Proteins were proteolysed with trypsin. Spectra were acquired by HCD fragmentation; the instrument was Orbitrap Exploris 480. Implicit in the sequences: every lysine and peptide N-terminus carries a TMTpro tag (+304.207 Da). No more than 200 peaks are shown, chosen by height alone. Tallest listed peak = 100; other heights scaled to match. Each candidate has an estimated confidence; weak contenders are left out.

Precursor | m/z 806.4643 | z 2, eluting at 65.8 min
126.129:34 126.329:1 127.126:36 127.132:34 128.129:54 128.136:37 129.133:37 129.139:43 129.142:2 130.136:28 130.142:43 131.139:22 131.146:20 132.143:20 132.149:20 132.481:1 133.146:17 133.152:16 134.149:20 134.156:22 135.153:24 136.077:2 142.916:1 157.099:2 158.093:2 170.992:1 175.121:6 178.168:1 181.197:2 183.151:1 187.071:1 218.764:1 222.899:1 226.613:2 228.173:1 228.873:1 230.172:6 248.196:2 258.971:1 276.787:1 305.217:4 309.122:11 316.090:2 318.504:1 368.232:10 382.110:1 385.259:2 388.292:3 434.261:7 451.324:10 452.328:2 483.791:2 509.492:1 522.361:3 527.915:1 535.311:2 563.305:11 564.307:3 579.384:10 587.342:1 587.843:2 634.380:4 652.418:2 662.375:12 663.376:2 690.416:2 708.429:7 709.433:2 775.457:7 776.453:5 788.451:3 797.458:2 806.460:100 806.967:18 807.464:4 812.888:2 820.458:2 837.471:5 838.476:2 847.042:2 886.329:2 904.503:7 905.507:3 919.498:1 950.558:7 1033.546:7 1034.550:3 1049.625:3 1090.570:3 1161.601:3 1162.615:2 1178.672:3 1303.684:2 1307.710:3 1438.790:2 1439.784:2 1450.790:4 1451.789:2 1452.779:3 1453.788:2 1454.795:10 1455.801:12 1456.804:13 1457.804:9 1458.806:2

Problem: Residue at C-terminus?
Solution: Lysine (K)

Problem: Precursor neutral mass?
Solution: 1610.914 Da. Working: subtract the proton mass 1.00728 from the m/z, then multiply by 2.

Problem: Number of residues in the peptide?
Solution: 9 residues long.

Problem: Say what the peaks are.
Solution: 451.324 (y1), 522.361 (y2), 579.384 (y3), 708.429 (y4), 837.471 (y5), 950.558 (y6), 1049.625 (y7), 1178.672 (y8), 434.261 (b1), 563.305 (b2), 662.375 (b3), 775.457 (b4), 904.503 (b5), 1033.546 (b6), 1090.570 (b7), 1161.601 (b8), 690.416 (y4-H2O), 535.311 (a2), 634.380 (a3), 797.458 (parent-H2O^2), 806.460 (parent^2), 187.071 (internal EG), 305.217 (intact tag), 126.129 (tag reporter), 127.126 (tag reporter), 127.132 (tag reporter), 128.129 (tag reporter), 128.136 (tag reporter), 129.133 (tag reporter), 129.139 (tag reporter), 129.142 (tag reporter), 130.136 (tag reporter), 130.142 (tag reporter), 131.139 (tag reporter), 131.146 (tag reporter), 132.143 (tag reporter), 132.149 (tag reporter), 133.146 (tag reporter), 133.152 (tag reporter), 134.149 (tag reporter), 134.156 (tag reporter), 135.153 (tag reporter), 452.328 (y1 13C), 564.307 (b2 13C), 663.376 (b3 13C), 709.433 (y4 13C), 806.967 (parent^2 13C), 807.464 (parent^2 13C2), 838.476 (y5 13C), 905.507 (b5 13C), 1034.550 (b6 13C)

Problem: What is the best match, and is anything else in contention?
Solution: EEVLEEGAK - 99%

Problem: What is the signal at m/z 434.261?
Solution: The peak at m/z 434.261 is assigned to b1, which represents the first residue (E), charge 1+.